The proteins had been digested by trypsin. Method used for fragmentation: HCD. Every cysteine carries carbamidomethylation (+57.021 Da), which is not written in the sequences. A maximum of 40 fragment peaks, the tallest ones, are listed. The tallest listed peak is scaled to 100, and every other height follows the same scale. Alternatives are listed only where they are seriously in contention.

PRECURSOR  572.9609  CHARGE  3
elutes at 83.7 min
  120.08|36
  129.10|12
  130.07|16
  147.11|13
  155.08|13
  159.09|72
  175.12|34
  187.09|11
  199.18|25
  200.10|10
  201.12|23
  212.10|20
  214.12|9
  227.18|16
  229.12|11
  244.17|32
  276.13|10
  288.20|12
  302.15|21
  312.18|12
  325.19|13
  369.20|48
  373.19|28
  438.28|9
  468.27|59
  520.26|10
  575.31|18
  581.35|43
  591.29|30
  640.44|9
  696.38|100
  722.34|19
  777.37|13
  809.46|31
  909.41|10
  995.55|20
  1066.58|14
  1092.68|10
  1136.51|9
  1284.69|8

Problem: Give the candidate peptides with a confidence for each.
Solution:
1. MPGFAFAWLDIVGHR, probability 99%

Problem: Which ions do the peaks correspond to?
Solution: y6+ (696.38), immonium W (159.09), y4+ (468.27), y3+ (369.20), y5+ (581.35), immonium F (120.08), y1+ (175.12), y7+ (809.46), int. PGFA (373.19), int. LD-CO (201.12), int. PGF (302.15), y8+ (995.55), b7+ (722.34), y9+ (1066.58), int. PG (155.08), y2+ (312.18), int. LD (229.12), int. GFA (276.13), int. PGFAF (520.26), y11+ (1284.69)

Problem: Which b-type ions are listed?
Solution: b7.

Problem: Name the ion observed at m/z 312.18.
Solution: That peak, m/z 312.18, is y2+: the last 2 residues (HR), charge 1+.